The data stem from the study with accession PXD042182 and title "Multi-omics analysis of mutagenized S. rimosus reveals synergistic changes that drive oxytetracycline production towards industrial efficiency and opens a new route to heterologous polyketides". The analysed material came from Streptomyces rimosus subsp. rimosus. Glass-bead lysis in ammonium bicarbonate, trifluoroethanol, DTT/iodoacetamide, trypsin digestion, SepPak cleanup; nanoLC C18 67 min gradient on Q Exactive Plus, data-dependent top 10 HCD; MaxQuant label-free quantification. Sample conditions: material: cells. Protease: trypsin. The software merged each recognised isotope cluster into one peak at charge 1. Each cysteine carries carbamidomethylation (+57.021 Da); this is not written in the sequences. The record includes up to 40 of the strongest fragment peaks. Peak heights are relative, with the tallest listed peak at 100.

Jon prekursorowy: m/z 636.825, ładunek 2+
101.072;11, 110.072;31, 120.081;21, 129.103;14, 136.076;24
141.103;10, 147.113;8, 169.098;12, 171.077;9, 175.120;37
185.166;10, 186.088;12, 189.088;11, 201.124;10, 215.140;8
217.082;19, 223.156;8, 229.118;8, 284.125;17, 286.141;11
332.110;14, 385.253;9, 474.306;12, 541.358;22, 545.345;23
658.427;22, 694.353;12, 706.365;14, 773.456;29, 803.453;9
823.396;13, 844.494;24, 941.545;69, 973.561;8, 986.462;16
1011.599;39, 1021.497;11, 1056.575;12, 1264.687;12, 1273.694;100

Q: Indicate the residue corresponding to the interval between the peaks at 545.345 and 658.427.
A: The gap comes to 113.082. The residue that fits is leucine or isoleucine (L/I), residue mass 113.084.

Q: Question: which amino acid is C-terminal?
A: R, that is, arginine.

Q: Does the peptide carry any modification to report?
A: No modifications to list.

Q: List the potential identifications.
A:
* TDDPADLALSVR (confidence 0.99)

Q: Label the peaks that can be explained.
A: y9+ at 941.55 | y1+ at 175.12 | y7+ at 773.46 | y8+ at 844.49 | y5+ at 545.35 | y6+ at 658.43 | b2+ at 217.08 | DPA internal at 284.13 | b3+ at 332.11 | y4+ at 474.31 | y10+ at 1056.58 | a2+ at 189.09